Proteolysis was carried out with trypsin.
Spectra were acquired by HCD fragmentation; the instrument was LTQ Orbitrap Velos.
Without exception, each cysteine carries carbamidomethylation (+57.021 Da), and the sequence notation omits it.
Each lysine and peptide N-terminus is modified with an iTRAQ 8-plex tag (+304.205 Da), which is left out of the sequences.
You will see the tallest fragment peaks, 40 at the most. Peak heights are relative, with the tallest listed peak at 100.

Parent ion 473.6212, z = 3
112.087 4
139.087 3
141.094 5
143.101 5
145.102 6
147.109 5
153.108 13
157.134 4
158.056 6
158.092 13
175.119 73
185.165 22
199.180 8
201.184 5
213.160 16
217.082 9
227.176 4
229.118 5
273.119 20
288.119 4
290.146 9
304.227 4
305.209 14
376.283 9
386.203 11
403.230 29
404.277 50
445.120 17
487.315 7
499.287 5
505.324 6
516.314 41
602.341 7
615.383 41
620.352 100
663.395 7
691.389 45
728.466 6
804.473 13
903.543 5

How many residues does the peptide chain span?
It contains 10 residues.

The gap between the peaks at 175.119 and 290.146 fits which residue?
A residue mass of 115.027, that of aspartate (D), matches the observed gap of 115.027.

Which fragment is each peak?
175.119 -> y1 +R, 290.146 -> y2 +D, 403.230 -> y3 +L, 516.314 -> y4 +L, 615.383 -> y5 +V, 728.466 -> y6 +I, 404.277 -> b1 +V, 505.324 -> b2 +T, 620.352 -> b3 +D, 691.389 -> b4 +A, 804.473 -> b5 +I, 903.543 -> b6 +V, 158.092 -> y1-NH3, 273.119 -> y2-NH3, 386.203 -> y3-NH3, 499.287 -> y4-NH3, 487.315 -> b2-H2O, 602.341 -> b3-H2O, 376.283 -> a1, 663.395 -> a4, 185.165 -> int IV-CO, 199.180 -> int LL-CO, 213.160 -> int IV, 217.082 -> int TD, 227.176 -> int LL, 229.118 -> int LD, 288.119 -> int TDA, 112.087 -> imm R-NH3, 305.209 -> whole tag

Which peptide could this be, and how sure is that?
* VTDAIVLLDR: very high, 99%

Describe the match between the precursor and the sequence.
The computed m/z is 473.6222; the error is therefore -2.1 ppm.